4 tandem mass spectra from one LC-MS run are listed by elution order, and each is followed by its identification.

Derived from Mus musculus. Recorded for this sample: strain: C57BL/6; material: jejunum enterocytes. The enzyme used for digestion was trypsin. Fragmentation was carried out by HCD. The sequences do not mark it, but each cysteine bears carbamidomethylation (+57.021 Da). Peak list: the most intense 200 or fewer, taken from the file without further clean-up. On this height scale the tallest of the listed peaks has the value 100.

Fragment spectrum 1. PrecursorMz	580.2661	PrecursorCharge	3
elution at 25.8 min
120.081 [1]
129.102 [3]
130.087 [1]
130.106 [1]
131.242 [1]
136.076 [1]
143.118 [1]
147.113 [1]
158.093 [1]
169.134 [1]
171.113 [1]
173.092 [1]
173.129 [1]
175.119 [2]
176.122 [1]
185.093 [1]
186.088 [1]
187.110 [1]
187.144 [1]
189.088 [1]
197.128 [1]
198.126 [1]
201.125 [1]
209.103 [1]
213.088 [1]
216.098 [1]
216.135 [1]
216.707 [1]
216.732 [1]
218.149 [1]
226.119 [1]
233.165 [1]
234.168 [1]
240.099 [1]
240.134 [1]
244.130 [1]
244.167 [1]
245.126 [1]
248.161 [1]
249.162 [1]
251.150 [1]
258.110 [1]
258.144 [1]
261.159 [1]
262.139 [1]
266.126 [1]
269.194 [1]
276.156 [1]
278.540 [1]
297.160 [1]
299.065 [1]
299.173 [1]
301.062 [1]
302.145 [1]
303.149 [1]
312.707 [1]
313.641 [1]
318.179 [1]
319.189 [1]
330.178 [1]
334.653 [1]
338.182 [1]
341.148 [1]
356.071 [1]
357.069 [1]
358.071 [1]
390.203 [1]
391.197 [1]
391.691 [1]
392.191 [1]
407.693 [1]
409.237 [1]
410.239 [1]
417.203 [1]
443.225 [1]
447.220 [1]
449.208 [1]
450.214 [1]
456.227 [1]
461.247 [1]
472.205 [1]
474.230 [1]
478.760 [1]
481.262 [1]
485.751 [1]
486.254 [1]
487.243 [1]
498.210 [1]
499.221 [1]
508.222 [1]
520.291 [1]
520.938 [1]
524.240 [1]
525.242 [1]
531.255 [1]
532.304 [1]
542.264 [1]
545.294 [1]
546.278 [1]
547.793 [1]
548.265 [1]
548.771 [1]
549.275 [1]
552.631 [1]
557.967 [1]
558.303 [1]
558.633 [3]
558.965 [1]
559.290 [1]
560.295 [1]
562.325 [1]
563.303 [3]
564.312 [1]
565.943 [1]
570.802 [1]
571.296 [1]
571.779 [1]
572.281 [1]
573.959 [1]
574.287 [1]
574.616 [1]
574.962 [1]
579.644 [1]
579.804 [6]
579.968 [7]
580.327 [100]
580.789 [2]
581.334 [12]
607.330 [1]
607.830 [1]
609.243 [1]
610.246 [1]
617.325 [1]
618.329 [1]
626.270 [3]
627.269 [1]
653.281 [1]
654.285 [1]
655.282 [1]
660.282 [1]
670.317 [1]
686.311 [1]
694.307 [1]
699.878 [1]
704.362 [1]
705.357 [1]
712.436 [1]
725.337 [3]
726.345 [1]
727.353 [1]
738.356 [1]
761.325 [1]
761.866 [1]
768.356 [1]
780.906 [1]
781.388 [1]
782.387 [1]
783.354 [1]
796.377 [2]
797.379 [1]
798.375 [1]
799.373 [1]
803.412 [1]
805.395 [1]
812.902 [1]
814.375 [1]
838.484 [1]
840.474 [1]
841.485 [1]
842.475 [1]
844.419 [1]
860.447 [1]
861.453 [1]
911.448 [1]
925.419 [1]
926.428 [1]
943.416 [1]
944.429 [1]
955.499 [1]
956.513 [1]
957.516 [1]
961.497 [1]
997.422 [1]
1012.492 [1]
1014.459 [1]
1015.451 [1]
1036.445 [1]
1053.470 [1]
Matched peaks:
  175.12 y1 +R
  338.18 y2 +Y
  498.21 y3 +C
  626.27 y4 +Q
  313.64 y4++
  725.34 y5 +V
  796.38 y6 +A
  925.42 y7 +E
  1053.47 y8 +Q
  474.23 b5
  686.31 b7 +PD
  814.38 b8 +Q
  407.69 b8++
  943.42 b9 +E
  472.21 b9++
  1014.46 b10 +A
  158.09 y1-NH3
  609.24 y4-NH3
  1036.45 y8-NH3
  456.23 b5-H2O
  334.65 b7-H2O++
  997.42 b10-NH3
  499.22 b10-NH3++
  548.27 b11-H2O++
  299.17 internal AVQ
  330.18 internal SKN
  341.15 internal PDQ
  136.08 immonium Y
  176.12 y1 13C
  548.77 b11-H2O++ 13C
  549.28 b11-H2O++ 13C2
  610.25 y4-NH3 13C
  627.27 y4 13C
  726.35 y5 13C
  727.35 y5 13C2
  797.38 y6 13C
  926.43 y7 13C
Sequence: GSSKNPDQEAVQCYR - 0.99
Formula: C70H111N23O27S | Order not fixed by the main ion series: G1-N5, P6-D7

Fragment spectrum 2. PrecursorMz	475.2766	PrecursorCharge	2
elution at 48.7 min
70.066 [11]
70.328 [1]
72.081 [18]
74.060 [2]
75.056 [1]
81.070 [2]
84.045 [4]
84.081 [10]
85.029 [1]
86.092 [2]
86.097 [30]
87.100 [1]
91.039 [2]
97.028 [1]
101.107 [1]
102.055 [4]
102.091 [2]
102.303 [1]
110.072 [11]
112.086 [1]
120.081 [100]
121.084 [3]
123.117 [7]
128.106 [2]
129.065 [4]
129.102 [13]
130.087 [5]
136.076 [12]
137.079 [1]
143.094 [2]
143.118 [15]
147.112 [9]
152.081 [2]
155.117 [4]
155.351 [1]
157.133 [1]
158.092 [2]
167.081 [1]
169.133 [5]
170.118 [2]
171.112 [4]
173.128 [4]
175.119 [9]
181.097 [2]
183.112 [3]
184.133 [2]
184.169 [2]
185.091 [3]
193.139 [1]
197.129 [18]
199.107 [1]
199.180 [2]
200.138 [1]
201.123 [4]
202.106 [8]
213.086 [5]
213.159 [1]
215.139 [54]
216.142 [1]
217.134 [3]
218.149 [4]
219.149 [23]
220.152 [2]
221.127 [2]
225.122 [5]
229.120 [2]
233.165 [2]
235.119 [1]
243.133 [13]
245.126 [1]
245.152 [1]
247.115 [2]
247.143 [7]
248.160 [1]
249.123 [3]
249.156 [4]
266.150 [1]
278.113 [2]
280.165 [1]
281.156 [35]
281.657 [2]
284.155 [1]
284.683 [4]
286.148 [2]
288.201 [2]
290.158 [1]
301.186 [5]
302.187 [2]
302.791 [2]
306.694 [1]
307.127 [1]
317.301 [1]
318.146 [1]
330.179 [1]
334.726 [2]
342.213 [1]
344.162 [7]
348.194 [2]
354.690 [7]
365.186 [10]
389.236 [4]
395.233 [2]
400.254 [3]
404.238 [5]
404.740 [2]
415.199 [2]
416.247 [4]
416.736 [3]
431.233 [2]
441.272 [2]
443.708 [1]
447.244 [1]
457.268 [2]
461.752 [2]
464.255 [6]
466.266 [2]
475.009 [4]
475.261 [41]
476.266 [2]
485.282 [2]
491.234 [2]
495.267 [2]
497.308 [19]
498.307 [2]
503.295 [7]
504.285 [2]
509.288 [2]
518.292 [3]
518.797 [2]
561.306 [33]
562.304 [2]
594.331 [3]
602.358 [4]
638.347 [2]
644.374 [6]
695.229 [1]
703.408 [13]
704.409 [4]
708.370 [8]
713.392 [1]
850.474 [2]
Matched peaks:
  175.12 y1 +R
  288.20 y2 +L
  503.30 y4 +NT
  602.36 y5 +V
  703.41 y6 +T
  850.47 y7 +F
  247.14 b2 +VF
  348.19 b3 +T
  561.31 b5 +VN
  158.09 y1-NH3
  485.28 y4-H2O
  416.74 y7-H2O++
  330.18 b3-H2O
  219.15 a2
  466.27 parent-H2O++
  72.08 immonium V
  74.06 immonium T
  86.10 immonium L/I
  112.09 immonium R-NH3
  120.08 immonium F
  87.10 immonium L/I 13C
  121.08 immonium F 13C
  220.15 a2 13C
  562.30 b5 13C
  704.41 y6 13C
Sequence: VFTVNTLR - 0.99
Formula: C43H72N12O12 | Order not fixed by the main ion series: none

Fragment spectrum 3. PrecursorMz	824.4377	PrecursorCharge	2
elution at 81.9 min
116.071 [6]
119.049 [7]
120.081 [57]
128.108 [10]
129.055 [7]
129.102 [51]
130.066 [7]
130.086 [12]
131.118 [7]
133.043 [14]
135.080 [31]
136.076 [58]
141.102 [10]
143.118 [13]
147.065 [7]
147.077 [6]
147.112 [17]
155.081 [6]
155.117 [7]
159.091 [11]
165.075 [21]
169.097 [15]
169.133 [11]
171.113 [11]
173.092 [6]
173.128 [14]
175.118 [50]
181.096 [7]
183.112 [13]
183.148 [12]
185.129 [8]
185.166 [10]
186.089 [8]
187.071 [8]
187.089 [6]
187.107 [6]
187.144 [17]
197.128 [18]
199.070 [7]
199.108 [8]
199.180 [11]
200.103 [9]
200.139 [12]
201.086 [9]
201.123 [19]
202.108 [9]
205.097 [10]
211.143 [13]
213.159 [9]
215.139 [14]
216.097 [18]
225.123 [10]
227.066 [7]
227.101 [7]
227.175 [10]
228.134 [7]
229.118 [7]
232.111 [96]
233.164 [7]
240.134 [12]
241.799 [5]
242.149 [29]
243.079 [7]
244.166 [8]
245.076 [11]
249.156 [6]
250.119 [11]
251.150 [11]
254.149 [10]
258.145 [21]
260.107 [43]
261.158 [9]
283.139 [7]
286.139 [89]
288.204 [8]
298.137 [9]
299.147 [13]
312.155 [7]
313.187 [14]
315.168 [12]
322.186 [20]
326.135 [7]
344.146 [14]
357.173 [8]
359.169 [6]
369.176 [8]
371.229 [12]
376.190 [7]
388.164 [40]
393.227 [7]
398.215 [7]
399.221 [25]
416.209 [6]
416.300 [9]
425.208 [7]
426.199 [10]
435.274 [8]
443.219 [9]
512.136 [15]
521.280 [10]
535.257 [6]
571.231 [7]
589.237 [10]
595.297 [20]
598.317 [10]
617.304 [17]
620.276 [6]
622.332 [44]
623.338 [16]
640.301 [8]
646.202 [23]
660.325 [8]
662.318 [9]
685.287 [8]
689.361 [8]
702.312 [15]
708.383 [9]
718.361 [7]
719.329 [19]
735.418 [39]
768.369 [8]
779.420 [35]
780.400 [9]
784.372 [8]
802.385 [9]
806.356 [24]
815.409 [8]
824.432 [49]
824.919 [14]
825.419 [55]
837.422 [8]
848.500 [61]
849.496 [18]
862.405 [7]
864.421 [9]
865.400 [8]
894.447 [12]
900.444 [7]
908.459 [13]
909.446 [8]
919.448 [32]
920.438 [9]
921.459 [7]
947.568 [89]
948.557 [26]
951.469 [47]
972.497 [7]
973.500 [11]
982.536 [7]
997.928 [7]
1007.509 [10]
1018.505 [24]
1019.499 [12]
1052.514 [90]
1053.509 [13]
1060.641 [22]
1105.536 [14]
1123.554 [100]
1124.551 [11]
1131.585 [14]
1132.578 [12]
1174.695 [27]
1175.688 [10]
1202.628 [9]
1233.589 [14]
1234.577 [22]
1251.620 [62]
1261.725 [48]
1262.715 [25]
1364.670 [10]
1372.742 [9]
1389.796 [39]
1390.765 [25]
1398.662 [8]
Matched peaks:
  175.12 y1 +R
  662.32 y5
  719.33 y6 +G
  806.36 y7 +S
  919.45 y8 +L
  1018.51 y9 +V
  1131.59 y10 +L
  1202.63 y11 +A
  205.10 b2 +GF
  702.31 y6-NH3
  187.09 b2-H2O
  824.43 parent++
  120.08 immonium F
  1019.50 y9 13C
Sequence: GFLQALVLSGETQER - 0.90
Formula: C72H118N20O24 | Order not fixed by the main ion series: G1-F2, L3-Q4, E11-E14
Looks chimeric with: ADVIQATGDAICIFR (2+), giving b2 187.07, b3 286.14, y2 322.19, b4 399.22, y4 595.30, b6 598.32, y5 708.38, y6 779.42, y7 894.45, y8 951.47, y9 1052.51, y10 1123.55

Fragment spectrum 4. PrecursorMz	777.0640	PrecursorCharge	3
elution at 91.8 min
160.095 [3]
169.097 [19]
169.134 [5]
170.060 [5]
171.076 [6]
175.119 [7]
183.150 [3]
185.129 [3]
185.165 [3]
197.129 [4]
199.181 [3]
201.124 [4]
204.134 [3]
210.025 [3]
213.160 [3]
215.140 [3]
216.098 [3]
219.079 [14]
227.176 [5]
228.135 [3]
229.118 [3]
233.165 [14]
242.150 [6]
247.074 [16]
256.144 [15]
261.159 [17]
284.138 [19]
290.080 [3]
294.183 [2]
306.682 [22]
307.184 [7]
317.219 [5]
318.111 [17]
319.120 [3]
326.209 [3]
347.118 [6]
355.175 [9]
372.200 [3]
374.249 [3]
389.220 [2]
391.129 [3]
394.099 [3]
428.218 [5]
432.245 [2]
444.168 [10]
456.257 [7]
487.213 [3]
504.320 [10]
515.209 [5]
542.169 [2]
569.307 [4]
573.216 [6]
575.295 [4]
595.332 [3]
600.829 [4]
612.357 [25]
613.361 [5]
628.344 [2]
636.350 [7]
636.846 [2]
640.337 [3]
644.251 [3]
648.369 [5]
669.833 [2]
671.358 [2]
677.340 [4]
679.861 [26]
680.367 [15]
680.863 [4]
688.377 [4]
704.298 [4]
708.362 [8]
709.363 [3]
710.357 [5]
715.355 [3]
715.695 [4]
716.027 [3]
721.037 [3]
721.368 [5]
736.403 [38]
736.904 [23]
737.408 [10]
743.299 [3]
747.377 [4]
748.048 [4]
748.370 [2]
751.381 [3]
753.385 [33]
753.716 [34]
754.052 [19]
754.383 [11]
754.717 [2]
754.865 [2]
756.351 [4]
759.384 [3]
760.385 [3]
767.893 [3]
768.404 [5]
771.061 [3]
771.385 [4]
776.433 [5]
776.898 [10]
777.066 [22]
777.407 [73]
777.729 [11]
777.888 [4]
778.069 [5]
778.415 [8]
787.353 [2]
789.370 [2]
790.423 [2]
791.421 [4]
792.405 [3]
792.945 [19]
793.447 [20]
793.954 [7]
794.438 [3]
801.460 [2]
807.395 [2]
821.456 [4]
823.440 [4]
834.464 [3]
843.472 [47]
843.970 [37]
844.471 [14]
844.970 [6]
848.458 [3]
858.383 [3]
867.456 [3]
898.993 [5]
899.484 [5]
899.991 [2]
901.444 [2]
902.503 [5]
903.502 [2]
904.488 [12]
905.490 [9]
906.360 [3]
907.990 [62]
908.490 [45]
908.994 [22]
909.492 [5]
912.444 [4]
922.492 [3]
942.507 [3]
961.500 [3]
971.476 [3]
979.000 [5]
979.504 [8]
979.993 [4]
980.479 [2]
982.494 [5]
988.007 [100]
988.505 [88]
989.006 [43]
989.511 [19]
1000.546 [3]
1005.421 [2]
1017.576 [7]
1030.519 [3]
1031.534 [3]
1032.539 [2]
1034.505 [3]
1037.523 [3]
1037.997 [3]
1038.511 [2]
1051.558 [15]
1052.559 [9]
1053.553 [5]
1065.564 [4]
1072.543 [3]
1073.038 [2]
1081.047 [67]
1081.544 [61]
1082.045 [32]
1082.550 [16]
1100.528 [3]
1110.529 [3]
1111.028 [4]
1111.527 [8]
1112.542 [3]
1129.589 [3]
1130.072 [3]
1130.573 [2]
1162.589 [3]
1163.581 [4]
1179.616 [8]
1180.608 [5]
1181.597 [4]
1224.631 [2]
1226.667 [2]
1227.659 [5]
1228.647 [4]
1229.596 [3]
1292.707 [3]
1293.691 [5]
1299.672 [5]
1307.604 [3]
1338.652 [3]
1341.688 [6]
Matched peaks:
  175.12 y1 +R
  456.26 y4 +PSP
  612.36 y5 +R
  306.68 y5++
  600.83 y10++
  636.35 y11++ +A
  679.86 y12++ +S
  736.40 y13++ +I
  792.95 y14++ +I
  843.47 y15++ +T
  907.99 y16++ +E
  988.01 y17++ +C
  1081.05 y18++ +W
  721.04 y18+++
  753.39 y19+++ +P
  169.10 b2 +AP
  355.18 b3 +W
  515.21 b4 +C
  644.25 b5 +E
  858.38 b7 +TI
  971.48 b8 +I
  595.33 y5-NH3
  710.36 y6-NH3
  823.44 y7-NH3
  1341.69 y12-NH3
  671.36 y12-NH3++
  834.46 y15-H2O++
  898.99 y16-H2O++
  979.00 y17-H2O++
  979.50 y17-NH3++
  1072.54 y18-NH3++
  1111.53 b10-H2O
  487.21 a4
  771.06 parent-H2O+++
  771.39 parent-NH3+++
  777.07 parent+++
  185.17 internal VL-CO
  197.13 internal TI-H2O
  199.18 internal II-CO
  201.12 internal IS
  213.16 internal VL
  215.14 internal TI
  227.18 internal II
  229.12 internal LD
  256.14 internal PW-CO
  284.14 internal PW
  290.08 internal CE
  319.12 internal WC-CO
  347.12 internal WC
  391.13 internal CET
  444.17 internal PWC
  573.22 internal PWCE
  307.18 y5++ 13C
  613.36 y5 13C
  636.85 y11++ 13C
  680.37 y12++ 13C
  680.86 y12++ 13C2
  721.37 y18+++ 13C
  736.90 y13++ 13C
  737.41 y13++ 13C2
  753.72 y19+++ 13C
  754.05 y19+++ 13C2
  754.38 y19+++ 13C3
  793.45 y14++ 13C
  793.95 y14++ 13C2
  843.97 y15++ 13C
  844.47 y15++ 13C2
  844.97 y15++ 13C3
  908.49 y16++ 13C
  908.99 y16++ 13C2
  909.49 y16++ 13C3
  988.51 y17++ 13C
  989.01 y17++ 13C2
  989.51 y17++ 13C3
  1073.04 y18-NH3++ 13C
  1081.54 y18++ 13C
  1082.05 y18++ 13C2
  1082.55 y18++ 13C3
Sequence: APWCETIISAFNVLDRPSPR - 0.99
Formula: C104H161N29O30S | Order not fixed by the main ion series: F11-D15, P17-P19